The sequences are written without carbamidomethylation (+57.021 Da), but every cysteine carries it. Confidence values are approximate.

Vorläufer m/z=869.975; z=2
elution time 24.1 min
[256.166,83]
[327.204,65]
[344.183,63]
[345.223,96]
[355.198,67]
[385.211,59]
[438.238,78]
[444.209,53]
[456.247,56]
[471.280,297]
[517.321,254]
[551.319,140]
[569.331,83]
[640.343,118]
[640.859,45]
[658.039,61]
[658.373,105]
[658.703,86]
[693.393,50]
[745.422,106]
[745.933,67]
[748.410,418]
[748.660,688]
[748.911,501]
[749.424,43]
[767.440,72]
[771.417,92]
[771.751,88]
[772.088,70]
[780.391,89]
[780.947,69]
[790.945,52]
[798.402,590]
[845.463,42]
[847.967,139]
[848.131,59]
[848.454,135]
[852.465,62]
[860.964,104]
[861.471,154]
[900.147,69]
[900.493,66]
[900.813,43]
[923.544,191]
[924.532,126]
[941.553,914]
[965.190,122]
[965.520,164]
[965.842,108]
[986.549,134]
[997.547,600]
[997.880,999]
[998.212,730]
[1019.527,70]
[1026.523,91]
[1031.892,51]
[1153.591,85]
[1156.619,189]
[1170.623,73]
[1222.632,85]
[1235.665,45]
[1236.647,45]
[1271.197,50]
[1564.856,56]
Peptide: TGPVTIGGDPLVDSVRR
Certainty: 90%
PTMs: none
Chemical formula: C74H127N23O25
Monoisotopic mass: 1737.9373 Da
Matched intensity: 33%
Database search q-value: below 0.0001
Protein: Non-ribosomal peptide synthetase (MXAN_4296, Q1D4F2)
Protein positions: 1352-1368
Organism: Myxococcus xanthus
Residues whose order the peaks leave open: T1-G2, P3-V4, G7-D9, P10-D13, S14-R17
Peak assignments: {"a4+": 327.204, "b4+": 355.198, "b5-H2O+": 438.238, "b5+": 456.247, "y8++": 471.280, "y4+": 517.321, "b6-H2O+": 551.319, "b6+": 569.331, "b9-H2O+": 780.391, "y15++": 790.945, "b9+": 798.402, "prec-H2O++": 860.964, "prec-NH3++": 861.471, "y8-H2O+": 923.544, "y8-NH3+": 924.532, "y8+": 941.553, "y11-NH3+": 1153.591, "y11+": 1170.623, "b13+": 1222.632}

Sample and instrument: The sample under study is from Myxococcus xanthus DK 1622. Experimental condition: strain: DK1622 background; material: cells. Digest: trypsin. Instrument: Orbitrap Exploris 480; fragmentation: HCD.